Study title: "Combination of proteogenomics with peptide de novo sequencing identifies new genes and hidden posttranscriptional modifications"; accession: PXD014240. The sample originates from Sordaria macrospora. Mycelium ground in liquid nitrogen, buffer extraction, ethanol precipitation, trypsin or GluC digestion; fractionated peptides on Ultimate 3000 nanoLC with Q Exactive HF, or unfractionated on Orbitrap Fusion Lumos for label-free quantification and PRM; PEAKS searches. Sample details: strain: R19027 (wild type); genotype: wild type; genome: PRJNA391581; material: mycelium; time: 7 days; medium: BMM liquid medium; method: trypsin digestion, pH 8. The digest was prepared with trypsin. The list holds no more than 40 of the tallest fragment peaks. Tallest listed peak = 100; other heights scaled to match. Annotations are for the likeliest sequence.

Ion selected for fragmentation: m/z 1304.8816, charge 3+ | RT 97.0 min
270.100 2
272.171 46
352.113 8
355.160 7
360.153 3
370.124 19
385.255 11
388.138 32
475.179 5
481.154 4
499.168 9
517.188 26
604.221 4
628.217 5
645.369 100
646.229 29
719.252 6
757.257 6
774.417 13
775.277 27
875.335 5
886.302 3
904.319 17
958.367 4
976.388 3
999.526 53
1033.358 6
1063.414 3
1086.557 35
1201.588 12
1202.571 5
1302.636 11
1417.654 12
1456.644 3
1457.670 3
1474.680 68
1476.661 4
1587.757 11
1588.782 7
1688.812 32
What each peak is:
y5: 645.37
y13: 1474.68
y8: 999.53
y2: 272.17
y9: 1086.56
internal-EEE: 388.14
y15: 1688.81
b5: 646.23
b6: 775.28
b4: 517.19
internal-EEE-H2O: 370.12
b7: 904.32
y6: 774.42
y12: 1417.65
y10: 1201.59
y11: 1302.64
y14: 1587.76
y3: 385.26
internal-PQE: 355.16
internal-PDFDED: 719.25
b8: 1033.36
b6-H2O: 757.26
b5-H2O: 628.22
internal-PDFD: 475.18
internal-PDFDE: 604.22
b7-H2O: 886.30
y13-NH3: 1457.67
a3: 360.15
Putative IDs:
1) (pyro)-QFEEEEEEESTGPDFDEDVTLGDTDSPQEPYLPR (secure, 99%)
Modifications: cyclisation to pyroglutamate on the N-terminus; Elemental formula: C167H238N38O71; Calculated monoisotopic mass: 3911.6181 Da; Precursor error: +1.2 ppm; Matched intensity: 91%; From protein: KTI12 protein (SMACR_02247, A0A8S8ZEA6); Residues: 208-241; Organism: Sordaria macrospora